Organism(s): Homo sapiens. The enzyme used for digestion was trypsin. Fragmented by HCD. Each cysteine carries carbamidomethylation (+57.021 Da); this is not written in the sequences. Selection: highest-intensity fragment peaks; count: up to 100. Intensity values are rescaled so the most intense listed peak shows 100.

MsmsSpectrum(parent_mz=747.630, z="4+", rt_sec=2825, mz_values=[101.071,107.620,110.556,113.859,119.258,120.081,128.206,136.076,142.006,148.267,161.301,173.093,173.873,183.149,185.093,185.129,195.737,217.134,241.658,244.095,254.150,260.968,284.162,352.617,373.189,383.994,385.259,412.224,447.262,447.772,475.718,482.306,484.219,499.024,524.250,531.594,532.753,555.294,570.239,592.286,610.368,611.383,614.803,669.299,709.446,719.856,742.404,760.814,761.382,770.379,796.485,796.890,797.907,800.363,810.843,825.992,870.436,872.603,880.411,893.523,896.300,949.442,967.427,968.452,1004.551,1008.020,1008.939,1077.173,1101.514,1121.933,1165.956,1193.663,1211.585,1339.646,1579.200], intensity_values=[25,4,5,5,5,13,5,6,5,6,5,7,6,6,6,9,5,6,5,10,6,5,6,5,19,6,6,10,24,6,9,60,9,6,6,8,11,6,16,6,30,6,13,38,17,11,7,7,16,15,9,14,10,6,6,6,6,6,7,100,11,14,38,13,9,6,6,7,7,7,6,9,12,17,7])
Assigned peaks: y3 (385.259), y4 (482.306), y4^2 (241.658), y5 (610.368), y6 (709.446), y8 (893.523), y8^2 (447.262), b5 (570.239), b6 (669.299), b8 (880.411), b9 (967.427), b9^2 (484.219), b10^2 (532.753), b13^2 (719.856), b14^2 (770.379), y9-17 (1004.551), b15-18^2 (796.890), int(TA) (173.093), int(SP) (185.093), int(AL) (185.129), int(DQ) (244.095), int(PSV) (284.162), int(PFQ) (373.189), immonium Q (101.071), immonium F (120.081)
Potential peptides:
#1 (ac)-FGGEHVPNSPFQVTALAGDQPSVQPPLR (90%)
Modified residues: acetylation on the N-terminus; Molecular formula: C134H203N37O41; Calculated mass: 2986.4937 Da; Bond coverage: 12 of 27; Protein: Filamin-A (FLNA, P21333); Order not shown by the fragments: F1-H5, P7-N8, F11-V13, A15-Q20, P21-S22, P26-R28